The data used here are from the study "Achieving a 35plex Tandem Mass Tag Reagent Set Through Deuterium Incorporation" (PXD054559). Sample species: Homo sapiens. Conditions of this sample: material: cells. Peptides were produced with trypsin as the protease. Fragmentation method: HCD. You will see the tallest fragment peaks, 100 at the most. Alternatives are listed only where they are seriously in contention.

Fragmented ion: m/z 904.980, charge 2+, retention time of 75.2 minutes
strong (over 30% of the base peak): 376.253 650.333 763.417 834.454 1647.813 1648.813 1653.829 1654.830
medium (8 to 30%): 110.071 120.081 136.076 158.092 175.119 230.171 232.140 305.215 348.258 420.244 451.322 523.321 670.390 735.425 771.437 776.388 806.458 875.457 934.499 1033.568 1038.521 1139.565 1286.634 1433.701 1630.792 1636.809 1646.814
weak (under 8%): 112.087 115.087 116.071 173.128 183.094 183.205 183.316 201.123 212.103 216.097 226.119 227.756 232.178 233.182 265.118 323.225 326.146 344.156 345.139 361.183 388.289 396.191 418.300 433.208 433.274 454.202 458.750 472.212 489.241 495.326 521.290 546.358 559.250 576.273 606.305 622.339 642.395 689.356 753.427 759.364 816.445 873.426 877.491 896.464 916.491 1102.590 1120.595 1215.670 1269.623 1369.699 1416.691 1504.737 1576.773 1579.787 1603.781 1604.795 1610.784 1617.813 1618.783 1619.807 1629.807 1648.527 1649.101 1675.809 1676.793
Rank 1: [TMTpro]-AFFTYVSLSQEGR
Conf.: 0.99
Next best: none found
Modifications: a TMTpro tag on the N-terminus; Elemental formula: C77[13C]7H126N18[15N]2O24; Calculated monoisotopic mass: 1807.9429 Da; Bond coverage: 12 of 12; From protein: Cytosolic acyl coenzyme A thioester hydrolase (ACOT7, O00154); Location: 328-340; Species: Homo sapiens; Neutral mass: 1807.945 Da; Order not fixed by the main ion series: none
Peak identities:
mz,ion
376.253,b1
232.140,y2
1433.701,y12
175.119,y1
136.076,imm Y
771.437,b4
305.215,tag ion
1286.634,y11
776.388,y7
934.499,b5
348.258,a1
523.321,b2
1139.565,y10
1038.521,y9
875.457,y8
670.390,b3
1033.568,b6
158.092,y1-NH3
120.081,imm F
576.273,y5
753.427,b4-H2O
495.326,a2
112.087,imm R-NH3
1102.590,b7-H2O
689.356,y6
642.395,a3
896.464,parent-NH3(2+)
489.241,y4
1120.595,b7
559.250,y5-NH3
361.183,y3
916.491,b5-H2O
345.139,internal SQE
396.191,internal FFT
344.156,y3-NH3
759.364,y7-NH3
1215.670,b8-H2O
1617.813,b12-NH3
472.212,y4-NH3
1416.691,y12-NH3